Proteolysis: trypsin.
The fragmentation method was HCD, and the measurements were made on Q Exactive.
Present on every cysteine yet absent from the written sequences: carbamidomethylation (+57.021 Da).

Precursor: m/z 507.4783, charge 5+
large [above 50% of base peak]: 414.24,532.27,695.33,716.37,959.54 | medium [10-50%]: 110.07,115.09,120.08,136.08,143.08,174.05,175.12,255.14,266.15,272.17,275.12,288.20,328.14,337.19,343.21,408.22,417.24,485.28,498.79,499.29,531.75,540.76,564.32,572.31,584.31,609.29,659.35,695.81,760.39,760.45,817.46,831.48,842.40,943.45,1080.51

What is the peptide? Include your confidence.
AAPRPAPVAQPPAAAPPSAVGSSAAAPR
Conf.: 0.99

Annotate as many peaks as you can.
a2+	115.09
b2+	143.08
y1+	175.12
y2-NH3+	255.14
int(PAP)	266.15
y2+	272.17
int(PPAA)	337.19
y3+	343.21
y9++	408.22
y4+	414.24
y5+	485.28
b6+	564.32
y6+	572.31
y13++	584.31
y7+	659.35
y8+	716.37
b8+	760.45
b9+	831.48
b10+	959.54